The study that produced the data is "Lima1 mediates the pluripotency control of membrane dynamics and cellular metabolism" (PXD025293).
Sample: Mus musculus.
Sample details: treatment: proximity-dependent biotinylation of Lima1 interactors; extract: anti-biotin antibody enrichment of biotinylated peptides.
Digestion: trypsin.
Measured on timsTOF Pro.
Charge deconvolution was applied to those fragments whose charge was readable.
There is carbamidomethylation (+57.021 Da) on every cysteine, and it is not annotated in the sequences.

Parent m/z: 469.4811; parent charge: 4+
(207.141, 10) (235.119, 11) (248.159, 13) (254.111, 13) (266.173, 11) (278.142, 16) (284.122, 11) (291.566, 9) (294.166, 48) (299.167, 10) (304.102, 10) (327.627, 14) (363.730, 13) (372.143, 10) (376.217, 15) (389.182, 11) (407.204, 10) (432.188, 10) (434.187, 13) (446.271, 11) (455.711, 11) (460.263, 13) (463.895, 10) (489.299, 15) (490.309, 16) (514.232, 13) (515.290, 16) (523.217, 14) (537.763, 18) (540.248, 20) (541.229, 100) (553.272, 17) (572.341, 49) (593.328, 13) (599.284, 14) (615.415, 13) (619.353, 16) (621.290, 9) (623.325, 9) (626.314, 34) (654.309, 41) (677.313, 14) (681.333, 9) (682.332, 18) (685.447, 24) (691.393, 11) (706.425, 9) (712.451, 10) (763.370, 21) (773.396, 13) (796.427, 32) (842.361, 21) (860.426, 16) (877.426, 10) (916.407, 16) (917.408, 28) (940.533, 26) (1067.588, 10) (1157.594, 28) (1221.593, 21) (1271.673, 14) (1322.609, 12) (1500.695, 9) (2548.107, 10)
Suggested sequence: RHCSLFDVSHM[Oxidation]LQTK
Reliability: 0.99
PTMs: oxidation on M11 | Molecular formula: C79H127N25O24S2 | Mass error: +1.4 ppm | Protein: Aminomethyltransferase, mitochondrial (Amt, Q8CFA2) | Precursor neutral mass: 1873.895 Da
Peak labels:
541.229	b4
572.341	y5-64
294.166	b2
654.309	b5
626.314	a5
796.427	y7-64
1157.594	y10-64
1221.593	y10
537.763	y9(2+)
860.426	y7
916.407	b7
376.217	y3
489.299	y4
523.217	b4-18
248.159	y2
773.396	y6
1322.609	b11-64
266.173	a2
389.182	internal M[Oxidation]LQ